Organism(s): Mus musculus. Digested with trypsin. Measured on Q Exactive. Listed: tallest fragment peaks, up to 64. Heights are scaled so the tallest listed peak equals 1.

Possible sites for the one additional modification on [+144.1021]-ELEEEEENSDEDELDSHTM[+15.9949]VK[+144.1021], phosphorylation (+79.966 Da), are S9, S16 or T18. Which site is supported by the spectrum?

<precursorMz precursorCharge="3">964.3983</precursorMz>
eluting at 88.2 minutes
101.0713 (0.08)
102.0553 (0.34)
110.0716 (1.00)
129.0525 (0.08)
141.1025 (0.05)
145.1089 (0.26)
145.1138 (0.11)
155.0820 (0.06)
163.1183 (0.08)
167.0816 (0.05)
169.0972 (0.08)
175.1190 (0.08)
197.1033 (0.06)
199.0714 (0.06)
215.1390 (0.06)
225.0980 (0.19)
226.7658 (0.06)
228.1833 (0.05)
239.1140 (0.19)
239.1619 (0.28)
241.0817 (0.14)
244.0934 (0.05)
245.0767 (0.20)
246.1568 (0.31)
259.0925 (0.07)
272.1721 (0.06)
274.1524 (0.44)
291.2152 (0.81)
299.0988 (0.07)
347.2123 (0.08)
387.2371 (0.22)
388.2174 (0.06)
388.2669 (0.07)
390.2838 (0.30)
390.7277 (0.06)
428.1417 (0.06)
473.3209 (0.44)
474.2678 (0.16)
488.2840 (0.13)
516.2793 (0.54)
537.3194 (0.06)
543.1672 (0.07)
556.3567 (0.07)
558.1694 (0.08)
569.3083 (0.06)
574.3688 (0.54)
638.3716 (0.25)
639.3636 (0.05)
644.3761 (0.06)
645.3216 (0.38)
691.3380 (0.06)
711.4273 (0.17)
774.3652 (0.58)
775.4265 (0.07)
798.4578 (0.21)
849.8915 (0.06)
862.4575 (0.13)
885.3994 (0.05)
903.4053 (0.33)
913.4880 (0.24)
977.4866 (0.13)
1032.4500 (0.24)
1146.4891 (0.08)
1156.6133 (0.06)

S9 is the site: [+144.1021]-ELEEEEENS[+79.9663]DEDELDSHTM[+15.9949]VK[+144.1021]. y6 at 862.4575 and y7 at 977.4866: consistent with S9, not with S16. When tested against y4 at 638.3716, y6 at 862.4575 and y7 at 977.4866, the placement at S9 holds and the placement at T18 does not.

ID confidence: 99%
Annotation:
102.0553 → imm. E
110.0716 → imm. H
145.1089 → intact tag
197.1033 → internal SH-CO
225.0980 → internal SH
239.1140 → internal HT
241.0817 → internal EE-H2O
244.0934 → internal EN
245.0767 → internal DE
246.1568 → a1
259.0925 → internal EE
274.1524 → b1
291.2152 → y1
387.2371 → b2
388.2174 → y5^2
390.2838 → y2
473.3209 → y3-CH4SO
488.2840 → a3
516.2793 → b3
537.3194 → y3
574.3688 → y4-CH4SO
638.3716 → y4
645.3216 → b4
711.4273 → y5-CH4SO
774.3652 → b5
775.4265 → y5
798.4578 → y6-CH4SO
862.4575 → y6
885.3994 → b6-H2O
903.4053 → b6
913.4880 → y7-CH4SO
977.4866 → y7
1032.4500 → b7
1146.4891 → b8